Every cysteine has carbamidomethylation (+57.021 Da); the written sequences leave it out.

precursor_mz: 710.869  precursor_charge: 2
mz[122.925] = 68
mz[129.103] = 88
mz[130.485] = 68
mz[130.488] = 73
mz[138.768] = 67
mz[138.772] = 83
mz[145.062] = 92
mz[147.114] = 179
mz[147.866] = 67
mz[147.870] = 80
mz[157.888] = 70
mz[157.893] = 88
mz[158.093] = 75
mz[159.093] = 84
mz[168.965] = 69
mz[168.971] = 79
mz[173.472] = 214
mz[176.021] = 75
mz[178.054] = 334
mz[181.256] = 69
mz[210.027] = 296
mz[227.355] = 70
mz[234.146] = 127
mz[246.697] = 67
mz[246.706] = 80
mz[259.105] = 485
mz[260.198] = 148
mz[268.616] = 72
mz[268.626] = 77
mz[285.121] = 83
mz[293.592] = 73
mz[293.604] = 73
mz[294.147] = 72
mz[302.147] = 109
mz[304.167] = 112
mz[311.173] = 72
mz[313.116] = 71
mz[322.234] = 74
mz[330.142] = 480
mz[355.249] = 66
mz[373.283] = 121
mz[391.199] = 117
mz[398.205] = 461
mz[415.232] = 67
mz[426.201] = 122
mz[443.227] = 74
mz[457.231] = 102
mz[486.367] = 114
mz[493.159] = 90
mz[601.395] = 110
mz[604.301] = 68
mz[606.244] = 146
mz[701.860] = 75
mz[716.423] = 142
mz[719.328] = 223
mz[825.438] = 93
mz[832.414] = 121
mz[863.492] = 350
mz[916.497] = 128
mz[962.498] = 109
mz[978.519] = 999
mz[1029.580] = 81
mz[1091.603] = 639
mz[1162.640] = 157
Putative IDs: {"SGNALDFDDLLIK": "almost certain, 99%"}
Monoisotopic mass: 1419.7246 Da | Bonds covered: 11 of 12 | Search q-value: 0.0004 | Protein: DNA 3'-5' helicase (pcrA, Q1PY53) | Protein positions: 178-190 | Species: Kuenenia stuttgartiensis | Precursor neutral mass: 1419.723 Da | Stretches of unproven order: S1-G2
Peak annotations:
mz,ion
147.114,y1
260.198,y2
373.283,y3
486.367,y4
601.395,y5
716.423,y6
863.492,y7
978.519,y8
1091.603,y9
1162.640,y10
145.062,b2
259.105,b3
330.142,b4
443.227,b5
129.103,y1-H2O
313.116,b4-NH3
426.201,b5-NH3
302.147,a4
415.232,a5
457.231,int. DDLL
493.159,int. DFDD

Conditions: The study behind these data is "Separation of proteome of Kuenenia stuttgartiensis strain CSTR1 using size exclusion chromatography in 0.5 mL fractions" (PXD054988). Derived from Candidatus Kuenenia stuttgartensis. Sample details: run type: fraction series; strain: CSTR1; material: cell extract; extract: size exclusion fraction F4 (0.5 mL); fraction: F4. The proteins were cleaved with trypsin. MS/MS on Orbitrap Fusion, fragmentation by HCD.